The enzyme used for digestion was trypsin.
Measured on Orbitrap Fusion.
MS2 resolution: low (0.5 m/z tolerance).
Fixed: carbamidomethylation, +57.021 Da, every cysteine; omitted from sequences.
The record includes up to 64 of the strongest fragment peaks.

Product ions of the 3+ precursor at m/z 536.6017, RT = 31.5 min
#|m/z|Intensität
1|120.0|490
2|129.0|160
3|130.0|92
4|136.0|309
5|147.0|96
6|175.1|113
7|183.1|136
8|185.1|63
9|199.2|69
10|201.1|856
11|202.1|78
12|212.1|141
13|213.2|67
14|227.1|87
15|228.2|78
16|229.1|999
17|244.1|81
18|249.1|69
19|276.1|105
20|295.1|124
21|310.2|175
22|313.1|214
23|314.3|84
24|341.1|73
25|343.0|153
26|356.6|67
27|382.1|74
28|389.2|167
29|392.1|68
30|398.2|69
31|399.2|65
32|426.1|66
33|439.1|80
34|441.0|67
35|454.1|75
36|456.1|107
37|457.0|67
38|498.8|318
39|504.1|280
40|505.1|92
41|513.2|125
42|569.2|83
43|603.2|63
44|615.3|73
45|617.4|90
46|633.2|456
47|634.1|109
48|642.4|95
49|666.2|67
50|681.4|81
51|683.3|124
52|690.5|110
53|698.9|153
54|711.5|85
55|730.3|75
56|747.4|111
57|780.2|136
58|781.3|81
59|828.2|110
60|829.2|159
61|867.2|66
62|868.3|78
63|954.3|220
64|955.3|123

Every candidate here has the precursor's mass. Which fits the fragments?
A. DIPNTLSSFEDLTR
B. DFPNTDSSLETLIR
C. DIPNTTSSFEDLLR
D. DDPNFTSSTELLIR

A, which is DIPNTLSSFEDLTR. The b and y ion matches total 11 for A, 3 for B, 5 for C and 3 for D.

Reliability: confident, 99%
Peaks accounted for: y1 +R = 175.1, y2 +T = 276.1, y3 +L = 389.2, y4 +D = 504.1, y5 +E = 633.2, y6 +F = 780.2, y7 +S = 867.2, y8 +S = 954.3, y12^2 = 690.5, b2 +DI = 229.1, b8 = 828.2, y5-H2O = 615.3, a2 = 201.1, immonium F = 120.0, y4+i = 505.1, y5+i = 634.1, y6+i = 781.3, y8+i = 955.3